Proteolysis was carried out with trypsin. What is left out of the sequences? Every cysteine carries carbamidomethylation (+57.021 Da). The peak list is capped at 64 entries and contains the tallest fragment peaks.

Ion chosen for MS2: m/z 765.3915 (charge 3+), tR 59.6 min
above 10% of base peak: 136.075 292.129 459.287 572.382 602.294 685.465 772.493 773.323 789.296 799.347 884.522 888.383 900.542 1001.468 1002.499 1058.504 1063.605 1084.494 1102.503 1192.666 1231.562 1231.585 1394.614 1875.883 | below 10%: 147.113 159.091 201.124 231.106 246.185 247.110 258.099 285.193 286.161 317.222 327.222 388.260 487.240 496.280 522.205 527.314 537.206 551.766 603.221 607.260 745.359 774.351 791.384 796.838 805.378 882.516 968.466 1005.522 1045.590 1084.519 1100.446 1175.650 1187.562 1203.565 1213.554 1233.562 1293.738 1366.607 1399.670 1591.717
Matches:
  VWSRDEDITEYQSILAAAVK [0.99]
PTMs: none
Molecular formula: C102H160N26O34
Calculated mass: 2293.1590 Da
Explained intensity: 73%
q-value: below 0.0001
Observed mass: 2293.153 Da
Matched peaks:
1231.562 b10
888.383 b7
772.493 y8
900.542 y9
1001.468 b8
572.382 y6
1102.503 b9
685.465 y7
1063.605 y10
136.075 imm. Y
292.129 int(YQ)
1394.614 b11
1084.494 b9-H2O
459.287 y5
1192.666 y11
388.260 y4
246.185 y2
317.222 y3
1591.717 b13-H2O
159.091 imm. W
796.838 b13-NH3^2
147.113 y1
551.766 b9^2
1203.565 a10
1045.590 y10-H2O
201.124 int(SI)
1213.554 b10-H2O
286.161 b2
1175.650 y11-NH3